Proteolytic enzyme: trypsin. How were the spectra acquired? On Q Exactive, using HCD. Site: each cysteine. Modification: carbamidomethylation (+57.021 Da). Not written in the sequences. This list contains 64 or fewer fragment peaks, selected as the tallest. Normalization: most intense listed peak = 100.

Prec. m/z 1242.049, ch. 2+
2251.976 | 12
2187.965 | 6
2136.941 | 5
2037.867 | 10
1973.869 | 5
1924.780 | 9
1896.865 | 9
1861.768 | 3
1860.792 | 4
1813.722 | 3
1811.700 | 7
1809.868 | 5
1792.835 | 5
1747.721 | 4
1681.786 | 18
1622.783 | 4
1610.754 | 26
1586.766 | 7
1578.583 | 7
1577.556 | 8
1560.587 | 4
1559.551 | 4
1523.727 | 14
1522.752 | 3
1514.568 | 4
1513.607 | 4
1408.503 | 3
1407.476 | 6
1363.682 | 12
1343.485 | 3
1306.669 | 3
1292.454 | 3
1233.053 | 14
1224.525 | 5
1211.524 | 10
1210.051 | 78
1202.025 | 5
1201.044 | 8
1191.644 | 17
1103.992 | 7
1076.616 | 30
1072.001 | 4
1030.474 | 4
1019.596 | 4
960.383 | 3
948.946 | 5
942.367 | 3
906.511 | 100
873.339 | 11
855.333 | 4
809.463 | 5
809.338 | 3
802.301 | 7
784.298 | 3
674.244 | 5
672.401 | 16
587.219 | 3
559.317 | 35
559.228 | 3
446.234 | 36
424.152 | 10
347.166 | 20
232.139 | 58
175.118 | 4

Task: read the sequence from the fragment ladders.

The 2+ precursor at m/z 1242.049 corresponds to a neutral mass of 2482.083 Da.

For the y series, read from the C-terminus and start from water plus a proton (19.018):
y1 175.118: +156.100 = R
y2 232.139: +57.021 = G
y3 347.166: +115.027 = D
y4 446.234: +99.068 = V
y5 559.317: +113.083 = L/I
y6 672.401: +113.084 = L/I
y7 809.463: +137.062 = H
y8 906.511: +97.048 = P
y9 1019.596: +113.085 = L/I
y10 1076.616: +57.020 = G
y11 1191.644: +115.028 = D
y12 1306.669: +115.025 = D
y13 1363.682: +57.013 = G
y14 1523.727: +160.045 = C(+57.02)
y15 1610.754: +87.027 = S
y16 1681.786: +71.032 = A
y18 1896.865: +215.079 = a gap, perhaps N + T, or Q + S
Step from the final y ion to the whole peptide (MH+): 586.23 = a gap, not read here

Starting from a proton (1.007), the b series reads from the N-terminus:
b? 424.152: +423.145 = a gap, not read here
b? 587.219: +163.067 = Y
b? 674.244: +87.025 = S
b? 802.301: +128.057 = Q
b? 873.339: +71.038 = A
b? 1292.454: +419.115 = a gap, not read here
b? 1407.476: +115.022 = D
b? 1811.700: +404.224 = a gap, not read here
b? 1924.780: +113.080 = L/I
b? 2037.867: +113.087 = L/I
b? 2136.941: +99.074 = V
From the end of the b ladder to the whole peptide (MH+, less water): 328.14 = a gap, not read here

Reading, N- to C-terminus: [423.145 Da]YSQASCGDDGLPHLLVDGR (unresolved stretches are given as masses). L stands for leucine or isoleucine, which have the same mass.

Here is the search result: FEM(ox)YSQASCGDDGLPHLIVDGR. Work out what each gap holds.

The gap of 423.145 is FEM(ox), calculated 423.146.
Its calculated mass is 2482.089 Da, and the precursor gives 2482.083.

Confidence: 0.99
What each peak is:
* 175.118 = y1
* 232.139 = y2
* 347.166 = y3
* 446.234 = y4
* 559.317 = y5
* 672.401 = y6
* 809.463 = y7
* 906.511 = y8
* 1019.596 = y9
* 1076.616 = y10
* 1191.644 = y11
* 1306.669 = y12
* 1363.682 = y13
* 1523.727 = y14
* 1610.754 = y15
* 1681.786 = y16
* 1896.865 = y18
* 948.946 = y18++
* 1030.474 = y19++
* 1103.992 = y20++
* 424.152 = b3
* 587.219 = b4
* 674.244 = b5
* 802.301 = b6
* 873.339 = b7
* 1292.454 = b11
* 1407.476 = b12
* 1811.700 = b16
* 1924.780 = b17
* 2037.867 = b18
* 2136.941 = b19
* 1792.835 = y17-NH3
* 784.298 = b6-H2O
* 809.338 = b7-CH4SO
* 855.333 = b7-H2O
* 942.367 = b8-H2O
* 1343.485 = b12-CH4SO
* 1973.869 = b18-CH4SO
* 2187.965 = b20-CH4SO
* 1210.051 = precursor-CH4SO++
* 1233.053 = precursor-H2O++